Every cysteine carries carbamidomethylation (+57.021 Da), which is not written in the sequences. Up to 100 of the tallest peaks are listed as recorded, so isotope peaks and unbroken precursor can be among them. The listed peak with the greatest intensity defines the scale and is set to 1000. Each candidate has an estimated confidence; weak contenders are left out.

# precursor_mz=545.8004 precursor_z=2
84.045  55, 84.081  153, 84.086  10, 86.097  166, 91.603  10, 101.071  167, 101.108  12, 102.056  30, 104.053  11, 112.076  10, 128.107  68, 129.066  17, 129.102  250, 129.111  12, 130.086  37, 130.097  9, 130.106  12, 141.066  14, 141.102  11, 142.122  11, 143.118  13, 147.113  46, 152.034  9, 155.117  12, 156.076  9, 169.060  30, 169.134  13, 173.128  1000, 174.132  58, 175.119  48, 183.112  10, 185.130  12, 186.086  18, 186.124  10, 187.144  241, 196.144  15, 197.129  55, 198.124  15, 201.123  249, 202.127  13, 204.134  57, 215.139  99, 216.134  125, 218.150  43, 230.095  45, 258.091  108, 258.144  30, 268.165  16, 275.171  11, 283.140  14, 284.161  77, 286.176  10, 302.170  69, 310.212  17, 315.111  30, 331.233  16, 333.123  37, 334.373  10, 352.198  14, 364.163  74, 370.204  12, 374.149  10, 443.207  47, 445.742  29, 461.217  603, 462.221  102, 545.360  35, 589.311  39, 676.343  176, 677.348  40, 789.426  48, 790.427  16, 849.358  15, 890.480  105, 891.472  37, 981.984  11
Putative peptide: TVTISKPCGK
Assignment confidence: confident
Could also be: nothing close
Formula: C46H83N13O15S; Precursor error: +0.9 ppm; Matched intensity: 81%; Backbone bonds with an ion: 8 of 9; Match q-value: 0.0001; Protein match: Pleiotrophin (PTN, P21246); Residues: 134-143; Species: Homo sapiens; Order not fixed by the main ion series: T1-V2
Peak identities:
ion	m/z
immonium K-NH3	84.08
immonium L/I	86.10
immonium K	101.11
y1-H2O	129.10
y1-NH3	130.09
y1	147.11
a2	173.13
a2 M+1	174.13
b2-H2O	183.11
y2-H2O	186.12
internal TI-CO	187.14
internal TI-H2O	197.13
internal SK-H2O	198.12
b2	201.12
b2 M+1	202.13
y2	204.13
internal TI	215.14
internal SK	216.13
internal PC-CO	230.10
internal PC	258.09
b3-H2O	284.16
b3	302.17
internal PCG	315.11
y3	364.16
y4-H2O	443.21
y8++	445.74
y4	461.22
y4 M+1	462.22
y5	589.31
y6	676.34
y6 M+1	677.35
y7	789.43
y7 M+1	790.43
y8	890.48

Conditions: The sample was prepared from Homo sapiens. The proteins underwent trypsin digestion. Acquisition instrument: LTQ Orbitrap Velos.